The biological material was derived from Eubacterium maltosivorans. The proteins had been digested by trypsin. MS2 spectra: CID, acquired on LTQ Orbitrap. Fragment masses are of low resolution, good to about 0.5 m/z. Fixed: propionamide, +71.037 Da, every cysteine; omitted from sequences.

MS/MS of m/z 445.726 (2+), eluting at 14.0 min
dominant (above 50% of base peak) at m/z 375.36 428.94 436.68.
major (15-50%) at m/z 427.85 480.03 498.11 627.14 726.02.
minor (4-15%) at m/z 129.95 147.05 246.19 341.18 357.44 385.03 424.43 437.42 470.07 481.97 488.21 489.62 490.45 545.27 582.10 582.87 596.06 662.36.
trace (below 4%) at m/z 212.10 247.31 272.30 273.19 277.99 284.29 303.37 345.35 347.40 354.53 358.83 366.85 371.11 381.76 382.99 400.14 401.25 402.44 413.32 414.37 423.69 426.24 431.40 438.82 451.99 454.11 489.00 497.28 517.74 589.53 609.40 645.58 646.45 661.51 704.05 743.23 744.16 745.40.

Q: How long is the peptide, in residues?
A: 8 residues.

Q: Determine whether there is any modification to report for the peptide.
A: No, nothing to report.

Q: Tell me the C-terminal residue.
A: It is lysine (K).

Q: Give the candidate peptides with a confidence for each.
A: EGDTIEVK, 0.99

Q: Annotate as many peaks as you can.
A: 147.05 [y1], 246.19 [y2], 375.36 [y3], 385.03 [b4-H2O], 436.68 [precursor-H2O++], 488.21 [y4], 498.11 [b5-H2O], 627.14 [b6-H2O]

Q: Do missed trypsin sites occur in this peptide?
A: Missed sites: 0.

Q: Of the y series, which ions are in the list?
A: y1, y2, y3 and y4.